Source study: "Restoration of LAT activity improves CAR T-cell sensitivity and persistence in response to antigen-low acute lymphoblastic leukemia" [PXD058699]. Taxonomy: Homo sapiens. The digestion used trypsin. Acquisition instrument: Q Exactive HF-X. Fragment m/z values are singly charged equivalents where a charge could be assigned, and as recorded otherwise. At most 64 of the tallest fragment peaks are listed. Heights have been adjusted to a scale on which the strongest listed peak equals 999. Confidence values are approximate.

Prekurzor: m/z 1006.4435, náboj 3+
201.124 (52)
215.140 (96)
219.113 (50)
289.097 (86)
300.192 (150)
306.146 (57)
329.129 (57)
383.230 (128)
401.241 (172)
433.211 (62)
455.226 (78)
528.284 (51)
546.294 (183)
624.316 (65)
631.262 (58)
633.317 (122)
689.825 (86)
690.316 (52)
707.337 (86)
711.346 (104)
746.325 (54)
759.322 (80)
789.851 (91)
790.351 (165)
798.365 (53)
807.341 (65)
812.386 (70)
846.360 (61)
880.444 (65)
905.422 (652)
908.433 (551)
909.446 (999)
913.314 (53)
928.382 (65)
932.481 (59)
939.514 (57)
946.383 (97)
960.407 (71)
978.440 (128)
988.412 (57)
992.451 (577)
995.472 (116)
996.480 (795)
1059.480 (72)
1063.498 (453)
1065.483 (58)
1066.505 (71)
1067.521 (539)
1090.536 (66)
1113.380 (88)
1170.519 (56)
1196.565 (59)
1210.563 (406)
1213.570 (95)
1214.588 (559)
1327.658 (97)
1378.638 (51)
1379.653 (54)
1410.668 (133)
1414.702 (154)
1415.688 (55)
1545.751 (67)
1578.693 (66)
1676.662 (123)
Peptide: SVITYS[+79.9663]PTTGTC[+57.0215]QMSLFASPTSSEEQK 70%; SVITYSPT[+79.9663]TGTC[+57.0215]QMSLFASPTSSEEQK 10%; SVITYSPTT[+79.9663]GTC[+57.0215]QMSLFASPTSSEEQK 5%
Localization is not certain.
Taxon: Homo sapiens
Neutral mass: 3016.309 Da
Marked peaks (top candidate):
b3: 300.192
FAS internal: 306.146
b4-H2O: 383.230
b4: 401.241
b5-H2O: 546.294
PTSSEE internal: 631.262
b6-H3PO4: 633.317
y7-H2O: 790.351
y8: 905.422
b9-H3PO4: 932.481
y9: 992.451
y10: 1063.498
b11-H3PO4: 1090.536
b11-H2O: 1170.519
y11: 1210.563
b13-H3PO4: 1378.638
b13-H3PO4 isotope: 1379.653
y13: 1410.668
b15-H2O: 1676.662